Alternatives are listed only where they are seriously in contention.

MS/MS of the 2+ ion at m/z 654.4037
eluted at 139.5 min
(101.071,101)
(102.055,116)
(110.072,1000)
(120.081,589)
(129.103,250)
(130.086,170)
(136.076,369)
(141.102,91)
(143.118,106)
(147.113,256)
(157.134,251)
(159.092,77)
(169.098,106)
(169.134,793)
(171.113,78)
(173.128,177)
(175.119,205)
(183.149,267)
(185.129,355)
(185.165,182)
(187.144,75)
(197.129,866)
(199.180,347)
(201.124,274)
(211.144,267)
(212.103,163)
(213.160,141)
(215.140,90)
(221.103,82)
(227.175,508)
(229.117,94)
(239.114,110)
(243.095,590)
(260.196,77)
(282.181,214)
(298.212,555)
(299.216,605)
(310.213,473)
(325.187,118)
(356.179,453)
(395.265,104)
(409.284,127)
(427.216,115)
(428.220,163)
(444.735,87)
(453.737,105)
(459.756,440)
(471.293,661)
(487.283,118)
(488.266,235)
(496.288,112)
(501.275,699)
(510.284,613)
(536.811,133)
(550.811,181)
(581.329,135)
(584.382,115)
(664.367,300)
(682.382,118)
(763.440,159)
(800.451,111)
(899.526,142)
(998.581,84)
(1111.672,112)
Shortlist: {"PVLVVTDIPNLK": 0.99}
Explained intensity: 27%
Cleavages seen: 8 of 11
Protein: Nuclear hormone receptor family member nhr-154 (nhr-154, O01931)
Location: 234-245
Protein's organism: Caenorhabditis elegans
Precursor neutral mass: 1306.793 Da
Residues the ladder does not order: P1-V2, T6-D7, P9-N10
Ions assigned:
y1-H2O	129.103
y1-NH3	130.086
y1	147.113
a2	169.134
b2	197.129
y2	260.196
b3	310.213
int. IPN	325.187
b4	409.284
int. TDIP	427.216
y4	471.293
y5	584.382
y6-NH3	682.382
y7	800.451
y8	899.526
y9	998.581
y10	1111.672

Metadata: Organisms in this study: Caenorhabditis elegans and Homo sapiens. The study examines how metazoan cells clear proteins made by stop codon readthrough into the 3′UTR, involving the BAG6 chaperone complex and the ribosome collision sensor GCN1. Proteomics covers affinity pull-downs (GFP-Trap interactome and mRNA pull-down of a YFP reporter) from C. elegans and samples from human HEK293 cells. Proteins were subjected to digestion with trypsin. Data were collected with HCD fragmentation on Q Exactive HF.